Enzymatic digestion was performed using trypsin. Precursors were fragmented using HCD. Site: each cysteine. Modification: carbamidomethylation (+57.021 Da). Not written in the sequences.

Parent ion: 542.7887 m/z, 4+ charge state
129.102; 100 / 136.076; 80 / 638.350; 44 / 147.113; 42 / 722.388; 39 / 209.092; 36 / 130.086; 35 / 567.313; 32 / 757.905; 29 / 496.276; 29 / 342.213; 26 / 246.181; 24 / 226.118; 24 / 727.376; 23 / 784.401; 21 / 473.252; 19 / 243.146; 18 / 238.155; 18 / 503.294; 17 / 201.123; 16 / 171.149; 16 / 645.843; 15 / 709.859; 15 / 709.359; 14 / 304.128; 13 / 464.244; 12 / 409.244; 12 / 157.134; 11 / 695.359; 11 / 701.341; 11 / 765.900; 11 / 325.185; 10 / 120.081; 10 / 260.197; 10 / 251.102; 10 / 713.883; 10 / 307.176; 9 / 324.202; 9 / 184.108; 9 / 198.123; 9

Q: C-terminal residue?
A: Lysine [K].

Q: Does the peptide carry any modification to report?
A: Modifications to report: none.

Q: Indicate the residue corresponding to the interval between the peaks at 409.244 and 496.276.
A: Gap: 87.032 | Match: serine (S) | Residue mass: 87.032

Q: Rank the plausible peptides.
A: NKVMKNYGRYYIAASYVK 99%

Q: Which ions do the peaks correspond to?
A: 147.11 (y1), 246.18 (y2), 409.24 (y3), 496.28 (y4), 567.31 (y5), 638.35 (y6), 645.84 (y11(2+)), 727.38 (y12(2+)), 784.40 (y13(2+)), 243.15 (b2), 342.21 (b3), 473.25 (b4), 201.12 (b5(3+)), 709.36 (b11(2+)), 765.90 (b12(2+)), 129.10 (y1-H2O), 130.09 (y1-NH3), 226.12 (b2-NH3), 324.20 (b3-H2O), 325.19 (b3-NH3), 251.10 (internal SY), 136.08 (imm(Y)), 709.86 (b11(2+) M+1)

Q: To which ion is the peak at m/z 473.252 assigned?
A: You are looking at b4 at m/z 473.252, which corresponds to the first 4 residues (NKVM), charge 1+.

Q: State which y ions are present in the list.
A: y1, y2, y3, y4, y5, y6, y11, y12 and y13.

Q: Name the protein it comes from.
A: Gamma-glutamyl hydrolase (GGH, Q92820), residues 45 to 62.